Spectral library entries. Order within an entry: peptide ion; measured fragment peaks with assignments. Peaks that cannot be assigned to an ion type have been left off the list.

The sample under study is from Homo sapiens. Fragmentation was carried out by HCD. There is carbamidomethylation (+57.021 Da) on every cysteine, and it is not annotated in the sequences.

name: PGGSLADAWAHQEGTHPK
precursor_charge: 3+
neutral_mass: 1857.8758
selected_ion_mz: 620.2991
  peak_mz       int Annotation
=============================
  110.071        44     Imm-H
  127.087        15        a2
  129.102        40    y1-H2O
  130.086         8    y1-NH3
  147.113        18        y1
  155.081        38        b2
  159.092        21     Imm-W
  187.072        11   int(AD)
  212.103        32        b3
  226.155        24    y2-H2O
  244.165       100        y2
  258.109        14   int(QE)
  281.124        16    b4-H2O
  299.135        24        b4
  315.131        16  int(QEG)
  394.207         7    b5-H2O
  467.229        26    y8(2+)
  502.748         6    y9(2+)
  539.296        19        y5
  595.786         8   y10(2+)
  596.287        17   b12(2+)
  598.284        21        b7
  614.295        30 precursor-H2O(3+)
  631.306        39   y11(2+)
  668.334        23        y6
  669.323        15        b8
  680.306         7 b14-H2O(2+)
  688.820        22   y12(2+)
  724.336        42   y13(2+)
  730.830         7 b15-H2O(2+)
  779.371        15    y7-NH3
  780.881        12   y14(2+)
  796.396        31        y7
  799.858         7 b16-NH3(2+)
  808.359        23   b16(2+)
  852.906        27   y16(2+)
  853.410        33 y16(2+) iso1
  872.909         6 y17-NH3(2+)
  881.416        86   y17(2+)
  926.438        11       b10
  933.455        52        y8
 1004.488        23        y9
 1190.575        17       y10
 1191.563         6       b12
 1377.601         6       b14
Reliability: 99%

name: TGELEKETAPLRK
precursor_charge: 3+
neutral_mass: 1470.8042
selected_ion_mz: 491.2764
  peak_mz       int Annotation
=============================
  102.054        21     Imm-E
  129.102        29    y1-H2O
  131.080        18        a2
  147.113        18        y1
  159.077        48        b2
  187.071        10   int(GE)
  257.179        44    y4(2+)
  288.119        20        b3
  471.791        11    y8(2+)
  485.273        12 precursor-H2O(3+)
  485.607        12 precursor-H2O(3+) iso1
  513.351       100        y4
  527.308         9 y9-H2O(2+)
  536.311        14    y9(2+)
  567.362        15    y5-NH3
  584.392        16        y5
  592.854        35   y10(2+)
  648.368        11 y11-H2O(2+)
  657.375        31   y11(2+)
  685.435        17        y6
  685.885        58   y12(2+)
  787.385         9        b7
  814.480        14        y7
  888.431        11        b8
Reliability: 99%

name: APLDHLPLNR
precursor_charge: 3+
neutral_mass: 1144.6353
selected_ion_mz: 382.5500
  peak_mz       int Annotation
=============================
  110.072         8     Imm-H
  141.103         8        a2
  169.098         5        b2
  175.120        10        y1
  183.150        10 int(PL-CO)
  211.145         5   int(PL)
  223.156         3 int(HL-CO)
  225.099         4 int(DH-CO)
  250.154        31    y4(2+)
  251.151         6   int(HL)
  253.093         7   int(DH)
  267.638         2    b5(2+)
  272.136         5    y2-NH3
  289.163         8        y2
  325.187         2  int(PLN)
  326.171         6  int(PLD)
  358.874         7    y9(3+)
  359.209         9 y9(3+) iso1
  366.178        13  int(LDH)
  375.226         8    y6(2+)
  402.247        11        y3
  432.739         7    y7(2+)
  463.231        29 int(PLDH)
  482.274         4    y4-NH3
  489.284         7    y8(2+)
  499.300       100        y4
  506.274         3        a5
  534.270        11        b5
  537.808        11    y9(2+)
  576.315         6 int(PLDHL)
  612.385        13        y5
  749.446         5        y6
  864.471         3        y7
Reliability: 90%